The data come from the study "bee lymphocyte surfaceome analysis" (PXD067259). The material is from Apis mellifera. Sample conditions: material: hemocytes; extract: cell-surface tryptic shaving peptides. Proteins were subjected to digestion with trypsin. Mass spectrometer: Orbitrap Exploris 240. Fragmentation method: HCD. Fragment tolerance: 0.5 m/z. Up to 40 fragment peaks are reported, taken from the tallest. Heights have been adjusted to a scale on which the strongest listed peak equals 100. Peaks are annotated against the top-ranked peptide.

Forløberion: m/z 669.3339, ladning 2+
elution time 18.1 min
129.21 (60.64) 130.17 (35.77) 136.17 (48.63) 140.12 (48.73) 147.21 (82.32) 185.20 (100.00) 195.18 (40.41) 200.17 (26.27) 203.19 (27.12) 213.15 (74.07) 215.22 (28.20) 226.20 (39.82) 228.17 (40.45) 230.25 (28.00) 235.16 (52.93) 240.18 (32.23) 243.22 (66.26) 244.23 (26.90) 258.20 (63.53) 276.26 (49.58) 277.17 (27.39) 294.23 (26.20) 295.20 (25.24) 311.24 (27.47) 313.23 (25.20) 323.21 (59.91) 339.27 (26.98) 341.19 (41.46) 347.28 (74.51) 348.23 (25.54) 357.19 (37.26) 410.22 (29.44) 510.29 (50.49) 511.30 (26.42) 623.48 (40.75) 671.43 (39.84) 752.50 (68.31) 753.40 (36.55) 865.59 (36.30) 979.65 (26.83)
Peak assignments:
y1 147.21
y2 276.26
y3 347.28
y4 510.29
y5 623.48
y6 752.50
y7 865.59
y8 979.65
y1-H2O 129.21
b2-H2O 213.15
b3-H2O 341.19
a2 203.19
immonium Y 136.17
y6 M+1 753.40
Match: ETQNIELYAEK, secure, 99%
Mods: none
Calculated mass: 1336.6511 Da
Mass error: +1.6 ppm
Explained intensity: 42%
Bond coverage: 8 of 10
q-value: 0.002
From protein: 40S ribosomal protein S3 (551330, A0A7M7TFN6)
Protein positions: 82-92
Organism: Apis mellifera
Measured neutral mass: 1336.653 Da
Residues the ladder does not order: E1-Q3